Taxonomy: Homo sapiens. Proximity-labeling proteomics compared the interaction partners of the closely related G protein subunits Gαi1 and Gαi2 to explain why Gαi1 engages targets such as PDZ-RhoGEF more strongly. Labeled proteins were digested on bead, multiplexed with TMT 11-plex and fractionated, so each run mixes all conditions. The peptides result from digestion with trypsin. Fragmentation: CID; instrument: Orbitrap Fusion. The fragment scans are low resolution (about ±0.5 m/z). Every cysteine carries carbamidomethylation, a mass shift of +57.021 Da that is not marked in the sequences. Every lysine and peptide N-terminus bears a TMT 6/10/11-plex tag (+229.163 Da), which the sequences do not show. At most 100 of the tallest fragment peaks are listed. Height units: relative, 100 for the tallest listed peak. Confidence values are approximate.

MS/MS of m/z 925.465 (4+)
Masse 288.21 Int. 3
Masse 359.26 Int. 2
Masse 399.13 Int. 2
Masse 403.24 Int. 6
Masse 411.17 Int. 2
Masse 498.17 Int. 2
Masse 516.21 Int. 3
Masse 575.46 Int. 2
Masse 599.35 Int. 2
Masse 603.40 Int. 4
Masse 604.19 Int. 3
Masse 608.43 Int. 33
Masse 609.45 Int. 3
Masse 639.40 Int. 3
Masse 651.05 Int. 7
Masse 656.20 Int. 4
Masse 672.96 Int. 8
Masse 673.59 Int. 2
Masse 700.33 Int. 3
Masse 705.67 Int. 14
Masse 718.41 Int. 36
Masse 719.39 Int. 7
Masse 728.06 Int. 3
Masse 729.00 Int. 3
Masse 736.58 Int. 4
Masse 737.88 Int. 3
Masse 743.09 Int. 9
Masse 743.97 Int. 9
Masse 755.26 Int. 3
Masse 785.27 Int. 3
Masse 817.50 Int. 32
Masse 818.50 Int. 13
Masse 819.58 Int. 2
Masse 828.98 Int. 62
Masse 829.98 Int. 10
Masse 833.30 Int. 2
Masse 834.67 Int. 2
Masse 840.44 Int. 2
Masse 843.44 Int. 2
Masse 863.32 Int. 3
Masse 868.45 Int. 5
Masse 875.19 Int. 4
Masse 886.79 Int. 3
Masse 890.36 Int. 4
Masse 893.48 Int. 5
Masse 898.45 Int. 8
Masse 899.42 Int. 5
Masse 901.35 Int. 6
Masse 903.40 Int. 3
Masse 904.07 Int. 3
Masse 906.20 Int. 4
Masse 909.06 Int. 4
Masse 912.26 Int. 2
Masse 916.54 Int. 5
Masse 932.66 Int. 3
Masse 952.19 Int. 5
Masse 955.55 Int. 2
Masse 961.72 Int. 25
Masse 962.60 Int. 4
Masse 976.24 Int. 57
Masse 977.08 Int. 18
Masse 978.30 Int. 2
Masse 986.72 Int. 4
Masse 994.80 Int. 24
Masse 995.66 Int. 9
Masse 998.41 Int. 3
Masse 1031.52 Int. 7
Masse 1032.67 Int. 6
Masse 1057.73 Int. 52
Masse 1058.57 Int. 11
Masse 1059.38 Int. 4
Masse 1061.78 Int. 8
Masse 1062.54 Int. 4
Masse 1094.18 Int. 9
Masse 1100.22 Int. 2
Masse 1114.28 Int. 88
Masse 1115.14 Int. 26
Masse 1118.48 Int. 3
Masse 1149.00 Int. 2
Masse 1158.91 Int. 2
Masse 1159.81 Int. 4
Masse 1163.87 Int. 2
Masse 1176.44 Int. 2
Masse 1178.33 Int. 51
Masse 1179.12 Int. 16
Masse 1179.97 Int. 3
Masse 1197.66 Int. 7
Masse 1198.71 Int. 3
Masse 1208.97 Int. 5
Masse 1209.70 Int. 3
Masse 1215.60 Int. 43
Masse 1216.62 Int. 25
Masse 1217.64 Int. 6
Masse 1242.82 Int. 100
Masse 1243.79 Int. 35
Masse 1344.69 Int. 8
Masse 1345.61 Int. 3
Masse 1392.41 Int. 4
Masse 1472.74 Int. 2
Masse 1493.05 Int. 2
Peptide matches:
1. NMVVNQAQSCPEHIIYIQEPSDVVN[Deamidated]SLDLR (good)
Mods: deamidation on N25
Molecular formula: C156[13C]4H257N42[15N]O53S2
Theoretical neutral mass: 3697.8283 Da
Explained intensity: 54%
Bond coverage: 13 of 29
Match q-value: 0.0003
Source protein: Integrin alpha-2 (ITGA2, P17301)
Taxon: Homo sapiens
Neutral mass: 3697.831 Da
Order taken from the database: N1-I15, S26-L27, L29-R30
Marked peaks:
288.21	y2
403.24	y3
603.40	y5
718.41	y6
817.50	y7
916.54	y8
1031.52	y9
1118.48	y10
1215.60	y11
608.43	y11++
1472.74	y13
875.19	y15++
976.24	b15++
1057.73	b16++
1114.28	b17++
1178.33	b18++
1242.82	b19++
700.33	y6-H2O
1197.66	y11-H2O
719.39	y6 M+1
818.50	y7 M+1
1198.71	y11-H2O M+1
1216.62	y11 M+1